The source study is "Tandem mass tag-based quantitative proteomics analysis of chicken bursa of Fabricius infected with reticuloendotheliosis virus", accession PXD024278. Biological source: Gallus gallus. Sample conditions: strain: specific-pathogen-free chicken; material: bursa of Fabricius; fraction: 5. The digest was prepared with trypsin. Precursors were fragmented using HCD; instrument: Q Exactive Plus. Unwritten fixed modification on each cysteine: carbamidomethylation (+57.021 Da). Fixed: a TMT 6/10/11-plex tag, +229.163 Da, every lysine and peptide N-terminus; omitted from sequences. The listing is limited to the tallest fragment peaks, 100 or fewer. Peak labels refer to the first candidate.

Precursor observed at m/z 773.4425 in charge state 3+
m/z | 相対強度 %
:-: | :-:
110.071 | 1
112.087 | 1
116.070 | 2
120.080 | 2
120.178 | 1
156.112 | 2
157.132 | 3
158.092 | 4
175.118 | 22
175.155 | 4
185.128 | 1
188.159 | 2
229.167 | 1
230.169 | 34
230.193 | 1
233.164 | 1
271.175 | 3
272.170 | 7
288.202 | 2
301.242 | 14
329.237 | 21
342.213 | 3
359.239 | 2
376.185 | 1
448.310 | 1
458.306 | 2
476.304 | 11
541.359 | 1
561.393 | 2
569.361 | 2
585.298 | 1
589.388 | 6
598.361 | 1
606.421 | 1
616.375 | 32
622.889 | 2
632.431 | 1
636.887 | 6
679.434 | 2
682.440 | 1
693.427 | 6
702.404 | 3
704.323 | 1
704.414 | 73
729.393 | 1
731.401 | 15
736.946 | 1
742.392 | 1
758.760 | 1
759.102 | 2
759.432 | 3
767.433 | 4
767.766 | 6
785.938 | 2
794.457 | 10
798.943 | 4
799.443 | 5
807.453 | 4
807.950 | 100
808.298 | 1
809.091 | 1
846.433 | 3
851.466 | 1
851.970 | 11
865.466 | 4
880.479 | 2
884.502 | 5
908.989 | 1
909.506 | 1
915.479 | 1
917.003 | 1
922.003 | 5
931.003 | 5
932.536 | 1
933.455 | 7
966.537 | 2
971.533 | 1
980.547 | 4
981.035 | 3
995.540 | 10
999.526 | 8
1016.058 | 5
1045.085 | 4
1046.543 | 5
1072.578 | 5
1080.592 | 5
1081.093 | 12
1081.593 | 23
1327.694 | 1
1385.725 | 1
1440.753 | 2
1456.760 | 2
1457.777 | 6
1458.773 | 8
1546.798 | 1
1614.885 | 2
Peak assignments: 175.118 y1 +R; 288.202 y2 +L; 359.239 y3 +A; 458.306 y4 +V; 616.375 y6 +GT; 731.401 y7 +D; 846.433 y8 +D; 933.455 y9 +S; 1046.543 y10 +L; 702.404 y11(2+) +K; 1614.885 y13 +PN; 807.950 y13(2+); 865.466 y14(2+) +D; 922.003 y15(2+) +L; 995.540 y16(2+) +F; 329.237 b1 +V; 476.304 b2 +F; 589.388 b3 +L; 704.414 b4 +D; 636.887 b7(2+) +PNK; 693.427 b8(2+) +L; 736.946 b9(2+) +S; 794.457 b10(2+) +D; 851.970 b11(2+) +D; 880.479 b12(2+) +G; 931.003 b13(2+) +T; 980.547 b14(2+) +V; 1016.058 b15(2+) +A; 158.092 y1-NH3; 271.175 y2-NH3; 342.213 y3-NH3; 598.361 y6-H2O; 798.943 y13-H2O(2+); 799.443 y13-NH3(2+); 785.938 b10-NH3(2+); 971.533 b14-H2O(2+); 301.242 a1; 448.310 a2; 561.393 a3; 767.433 p-H2O(3+); 767.766 p-NH3(3+); 157.132 internal-AL-CO; 185.128 internal-AL; 376.185 internal-FLD; 569.361 internal-PNK; 682.440 internal-PNKL; 884.502 internal-PNKLSD; 112.087 imm R-NH3; 120.080 imm F; 230.169 intact tag
Putative peptide: VFLDPNKLSDDGTVALR
Certainty: 0.99
Modified residues: only the fixed ones; Chemical formula: C98[13C]8H174N24[15N]2O31; Theoretical neutral mass: 2317.3047 Da; Mass error: +0.4 ppm; Bonds covered: 15 of 16; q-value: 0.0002; Observed mass: 2317.306 Da; Order not shown by the fragments: P5-N6